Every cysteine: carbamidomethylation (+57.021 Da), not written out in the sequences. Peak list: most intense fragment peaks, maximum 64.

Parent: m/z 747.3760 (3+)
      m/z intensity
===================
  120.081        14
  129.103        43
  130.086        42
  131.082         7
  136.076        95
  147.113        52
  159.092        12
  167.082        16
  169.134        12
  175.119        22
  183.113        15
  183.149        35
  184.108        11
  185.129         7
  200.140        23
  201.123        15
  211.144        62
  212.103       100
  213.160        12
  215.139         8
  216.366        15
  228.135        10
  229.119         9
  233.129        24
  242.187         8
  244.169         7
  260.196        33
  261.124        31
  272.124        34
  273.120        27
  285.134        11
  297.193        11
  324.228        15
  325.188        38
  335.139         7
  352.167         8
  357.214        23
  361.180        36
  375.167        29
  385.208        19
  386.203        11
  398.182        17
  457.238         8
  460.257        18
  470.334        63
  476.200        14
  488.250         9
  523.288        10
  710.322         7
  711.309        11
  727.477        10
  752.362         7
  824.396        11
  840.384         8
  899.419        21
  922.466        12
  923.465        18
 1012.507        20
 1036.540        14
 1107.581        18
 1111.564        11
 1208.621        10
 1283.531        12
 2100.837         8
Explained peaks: 120.08 = imm. F | 129.10 = y1-H2O | 130.09 = y1-NH3 | 136.08 = imm. Y | 147.11 = y1 | 233.13 = a2 | 242.19 = y2-H2O | 260.20 = y2 | 261.12 = b2 | 324.23 = int. LPL | 325.19 = int. PNL | 375.17 = b3 | 398.18 = int. PYH | 460.26 = a4 | 470.33 = y4 | 488.25 = b4 | 727.48 = y7 | 1208.62 = y11
Best hit: YPNLPYHFHDNDSGLPLIK, very likely
Calculated mass: 2239.1062 Da
Mass error: -0.0 ppm
Bonds covered: 8 of 18
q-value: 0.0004
Protein match: Chaperone protein HscA (hscA, B4EZU4)
Location: 100-118
Species: Proteus mirabilis
Observed mass: 2239.106 Da

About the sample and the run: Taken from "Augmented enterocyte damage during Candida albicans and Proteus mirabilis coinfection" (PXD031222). The study covers Candida albicans and Proteus mirabilis HI4320. Sample details: strain: HI4320; medium: KBM cell culture medium; treatment: none (unconditioned medium); time: 5 h. Peptides were generated by digestion with trypsin. Data were collected on Q Exactive HF.